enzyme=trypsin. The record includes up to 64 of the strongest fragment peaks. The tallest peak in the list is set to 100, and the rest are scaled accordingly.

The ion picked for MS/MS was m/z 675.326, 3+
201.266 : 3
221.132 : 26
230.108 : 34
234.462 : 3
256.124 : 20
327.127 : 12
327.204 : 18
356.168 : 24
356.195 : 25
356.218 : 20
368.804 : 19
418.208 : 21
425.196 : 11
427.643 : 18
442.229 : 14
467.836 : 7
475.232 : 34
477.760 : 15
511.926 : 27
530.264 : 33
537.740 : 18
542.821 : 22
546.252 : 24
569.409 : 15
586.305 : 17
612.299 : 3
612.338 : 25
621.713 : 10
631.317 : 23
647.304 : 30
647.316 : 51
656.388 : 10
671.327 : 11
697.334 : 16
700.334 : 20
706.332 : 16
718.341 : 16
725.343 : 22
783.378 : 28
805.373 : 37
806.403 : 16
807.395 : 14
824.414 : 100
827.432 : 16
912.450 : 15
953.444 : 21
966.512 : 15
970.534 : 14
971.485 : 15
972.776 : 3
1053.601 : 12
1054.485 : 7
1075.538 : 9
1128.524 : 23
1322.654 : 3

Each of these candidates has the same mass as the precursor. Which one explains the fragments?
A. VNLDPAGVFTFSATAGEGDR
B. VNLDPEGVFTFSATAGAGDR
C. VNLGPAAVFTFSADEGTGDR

Answer: B (VNLDPEGVFTFSATAGAGDR). Count of matched b and y ions: 2 for A, 10 for B and 2 for C.

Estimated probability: 0.99
Peak labels: 418.21 (y4); 475.23 (y5); 647.32 (y7); 718.34 (y8); 805.37 (y9); 327.20 (b3); 442.23 (b4); 725.34 (b7); 824.41 (b8); 971.49 (b9); 700.33 (y8-H2O); 783.38 (y16-NH3++); 425.20 (b4-NH3); 806.40 (b8-H2O); 807.40 (b8-NH3); 530.26 (internal PEGVF)